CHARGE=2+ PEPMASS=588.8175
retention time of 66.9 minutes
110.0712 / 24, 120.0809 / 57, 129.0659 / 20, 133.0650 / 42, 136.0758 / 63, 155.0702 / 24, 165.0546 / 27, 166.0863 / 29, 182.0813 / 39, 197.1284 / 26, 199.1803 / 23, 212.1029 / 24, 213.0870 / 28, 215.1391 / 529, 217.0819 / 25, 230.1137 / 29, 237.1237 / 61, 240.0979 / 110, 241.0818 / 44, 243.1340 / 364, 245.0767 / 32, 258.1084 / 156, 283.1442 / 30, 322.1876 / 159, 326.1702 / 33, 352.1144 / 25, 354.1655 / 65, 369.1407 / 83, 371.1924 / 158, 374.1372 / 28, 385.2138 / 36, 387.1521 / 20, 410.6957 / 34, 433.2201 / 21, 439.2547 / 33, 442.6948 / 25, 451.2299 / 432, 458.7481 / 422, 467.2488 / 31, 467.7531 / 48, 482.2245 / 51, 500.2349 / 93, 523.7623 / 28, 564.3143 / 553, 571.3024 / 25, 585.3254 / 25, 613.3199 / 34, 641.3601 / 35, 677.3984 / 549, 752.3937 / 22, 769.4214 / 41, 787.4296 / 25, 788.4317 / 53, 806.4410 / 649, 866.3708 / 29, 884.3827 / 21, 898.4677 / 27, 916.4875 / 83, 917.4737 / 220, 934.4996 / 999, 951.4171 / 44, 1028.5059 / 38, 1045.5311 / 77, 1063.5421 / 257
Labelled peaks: 934.50 y7; 806.44 y6; 564.31 y4; 677.40 y5; 215.14 a2; 451.23 y3; 458.75 y7-H2O++; 243.13 b2; 1063.54 y8; 917.47 y7-NH3; 322.19 y2; 371.19 b3; 258.11 internal EQ; 240.10 internal EQ-H2O; 500.23 b4; 916.49 y7-H2O; 369.14 internal EQE-H2O; 1045.53 y8-H2O; 354.17 b3-NH3; 120.08 immonium F; 788.43 y6-H2O; 482.22 b4-H2O; 467.75 y7++; 613.32 b5; 230.11 internal EQ-CO; 166.09 y1; 523.76 y8-NH3++; 585.33 a5; 433.22 y3-H2O; 387.15 internal EQE
Rank 1: LEQELIERF
Reliability: 99%
Mods: none | Molecular formula: C53H85N13O17 | Mass error: +1.5 ppm | Explained intensity: 85% | Bond coverage: 8 of 8 | Protein match: Serine/threonine-protein phosphatase 4 regulatory subunit 1 (PPP4R1, Q8TF05) | Protein positions: 159-167 | Stretches of unproven order: none

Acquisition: Sample species: Homo sapiens. Experimental condition: extract: HLA-I bound peptides (immunoprecipitation). The experiment did not involve protease digestion of the sample. The measurements used Orbitrap Fusion Lumos as the mass spectrometer and HCD for fragmentation.